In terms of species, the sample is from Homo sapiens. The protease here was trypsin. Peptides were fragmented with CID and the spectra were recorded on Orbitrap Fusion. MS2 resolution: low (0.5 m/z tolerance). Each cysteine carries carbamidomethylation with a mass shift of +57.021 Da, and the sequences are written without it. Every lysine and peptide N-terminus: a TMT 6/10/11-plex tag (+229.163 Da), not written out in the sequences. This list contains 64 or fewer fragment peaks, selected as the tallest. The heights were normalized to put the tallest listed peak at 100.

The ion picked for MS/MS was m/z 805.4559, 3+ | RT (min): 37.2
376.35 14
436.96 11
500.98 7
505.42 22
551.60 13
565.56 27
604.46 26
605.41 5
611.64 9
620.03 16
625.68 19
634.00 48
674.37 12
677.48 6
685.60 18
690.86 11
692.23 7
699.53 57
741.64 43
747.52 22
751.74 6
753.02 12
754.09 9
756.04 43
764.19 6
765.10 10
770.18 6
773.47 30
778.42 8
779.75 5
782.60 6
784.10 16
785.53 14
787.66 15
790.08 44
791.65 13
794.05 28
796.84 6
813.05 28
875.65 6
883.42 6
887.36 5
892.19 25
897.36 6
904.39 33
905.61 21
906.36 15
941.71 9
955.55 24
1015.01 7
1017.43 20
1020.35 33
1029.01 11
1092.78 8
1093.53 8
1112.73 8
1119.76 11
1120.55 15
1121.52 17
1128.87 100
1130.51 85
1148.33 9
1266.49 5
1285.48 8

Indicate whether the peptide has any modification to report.
None to report.

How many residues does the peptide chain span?
13 residues in total.

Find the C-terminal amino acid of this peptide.
Residue: lysine (K).

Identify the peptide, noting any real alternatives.
RKEQEHMINWVEK
Confidence: 0.99

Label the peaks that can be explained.
m/z 376.35: y1
m/z 436.96: b3^2
m/z 505.42: y2
m/z 604.46: y3 or b10^3
m/z 634.00: b6^2
m/z 699.53: b7^2
m/z 756.04: b8^2
m/z 790.08: y4
m/z 813.05: b9^2
m/z 887.36: y5-NH3
m/z 904.39: y5
m/z 955.55: b11^2
m/z 1015.01: y12^2
m/z 1017.43: y6
m/z 1020.35: b12^2
m/z 1148.33: y7
m/z 1266.49: b6
m/z 1285.48: y8

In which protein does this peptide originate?
ATP synthase peripheral stalk subunit b, mitochondrial (ATP5PB, P24539), residues 209 to 221.

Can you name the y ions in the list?
y1, y2, y4, y5, y6, y7, y8 and y12.

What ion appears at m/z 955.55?
The peak at m/z 955.55 belongs to b11^2, i.e. the first 11 residues (RKEQEHMINWV), charge 2+.